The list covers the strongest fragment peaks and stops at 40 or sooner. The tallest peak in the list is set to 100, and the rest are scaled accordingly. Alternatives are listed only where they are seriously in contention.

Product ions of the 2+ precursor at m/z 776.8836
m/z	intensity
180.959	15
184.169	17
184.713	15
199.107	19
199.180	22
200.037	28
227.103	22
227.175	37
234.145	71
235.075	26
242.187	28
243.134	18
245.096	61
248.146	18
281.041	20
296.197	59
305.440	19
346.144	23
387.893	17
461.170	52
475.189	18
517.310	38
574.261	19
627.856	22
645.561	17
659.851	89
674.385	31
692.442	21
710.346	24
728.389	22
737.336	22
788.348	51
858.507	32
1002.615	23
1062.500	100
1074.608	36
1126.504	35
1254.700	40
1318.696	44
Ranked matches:
1. SM(ox)PM(ox)TDIVDLALKS	about even, 60%
2. another sequence or form	about even, 40%
Measured neutral mass: 1551.753 Da
Fragment assignments:
- 659.851: y(12)^2
- 234.145: y(2)
- 461.170: PM(ox)TD internal
- 1318.696: y(12)
- 1254.700: y(12)-CH4SO
- 1074.608: y(10)
- 235.075: b(2)
- 346.144: PM(ox)T internal
- 627.856: y(12)-CH4SO^2

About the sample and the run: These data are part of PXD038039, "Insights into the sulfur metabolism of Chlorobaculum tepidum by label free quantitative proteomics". In terms of species, the sample is from Chlorobaculum tepidum TLS. Enzymatic digestion was performed using trypsin. MS2 fragmentation method: HCD.